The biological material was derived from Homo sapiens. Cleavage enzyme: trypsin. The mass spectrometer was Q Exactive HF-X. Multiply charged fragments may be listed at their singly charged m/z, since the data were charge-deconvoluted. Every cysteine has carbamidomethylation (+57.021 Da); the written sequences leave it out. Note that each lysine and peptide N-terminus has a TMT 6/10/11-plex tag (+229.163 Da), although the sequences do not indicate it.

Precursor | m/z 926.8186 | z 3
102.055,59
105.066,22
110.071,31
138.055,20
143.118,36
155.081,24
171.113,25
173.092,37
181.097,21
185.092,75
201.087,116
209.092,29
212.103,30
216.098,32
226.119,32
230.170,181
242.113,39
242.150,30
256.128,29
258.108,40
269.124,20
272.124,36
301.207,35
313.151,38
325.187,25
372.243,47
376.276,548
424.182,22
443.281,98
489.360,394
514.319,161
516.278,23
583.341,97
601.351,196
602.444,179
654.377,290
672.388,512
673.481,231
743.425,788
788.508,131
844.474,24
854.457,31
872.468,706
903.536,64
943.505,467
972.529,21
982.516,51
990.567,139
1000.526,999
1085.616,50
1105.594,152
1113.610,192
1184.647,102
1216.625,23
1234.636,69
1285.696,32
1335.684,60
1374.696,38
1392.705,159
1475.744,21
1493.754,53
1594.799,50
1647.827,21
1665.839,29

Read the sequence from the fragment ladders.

Precursor neutral mass is 2777.434 Da (m/z 926.8186, charge state 3+).

y fragments, read from the C-terminus, starting with one water and one proton (19.018):
y1 376.276: +357.258 = K(+229.16)
y2 489.360: +113.084 = L/I
y3 602.444: +113.084 = L/I
y4 673.481: +71.037 = A
y5 788.508: +115.027 = D
y6 903.536: +115.028 = D
y7 990.567: +87.031 = S
y8 1105.594: +115.027 = D
y9 1234.636: +129.042 = E
y10 1335.684: +101.048 = T
y11 1392.705: +57.021 = G
y12 1493.754: +101.049 = T
y13 1594.799: +101.045 = T
y14 1665.839: +71.040 = A
Subtracting the last y ion from MH+: 1112.60 = an unread stretch

The b series goes from the N-terminus, and its starting value is a proton (1.007):
b1 301.207: +300.200 = A with the terminal +229.16
b2 372.243: +71.036 = A
b3 443.281: +71.038 = A
b4 514.319: +71.038 = A
b5 601.351: +87.032 = S
b6 672.388: +71.037 = A
b7 743.425: +71.037 = A
b8 872.468: +129.043 = E
b9 943.505: +71.037 = A
b10 1000.526: +57.021 = G
b11 1113.610: +113.084 = L/I
b12 1184.647: +71.037 = A
b13 1285.696: +101.049 = T

Sequence matched: AAAASAAEAGIATTGTEDSDDALLK (theoretical mass 2777.434 Da). These steps cannot tell L from I.

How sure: high, 99%
Assigned peaks:
mz,ion
102.055,imm E
143.118,int. GI-CO
155.081,int. AT-H2O
171.113,int. GI
173.092,int. AT
201.087,int. AE
230.170,cleaved tag
242.150,int. AGI
258.108,int. EAG
272.124,int. AAE
301.207,b1+
372.243,b2+
376.276,y1+
443.281,b3+
489.360,y2+
514.319,b4+
583.341,b5-H2O+
601.351,b5+
602.444,y3+
654.377,b6-H2O+
672.388,b6+
673.481,y4+
743.425,b7+
788.508,y5+
844.474,a8+
854.457,b8-H2O+
872.468,b8+
903.536,y6+
943.505,b9+
972.529,a10+
982.516,b10-H2O+
990.567,y7+
1000.526,b10+
1085.616,a11+
1105.594,y8+
1113.610,b11+
1184.647,b12+
1216.625,y9-H2O+
1234.636,y9+
1285.696,b13+
1335.684,y10+
1374.696,y11-H2O+
1392.705,y11+
1475.744,y12-H2O+
1493.754,y12+
1594.799,y13+
1647.827,y14-H2O+
1665.839,y14+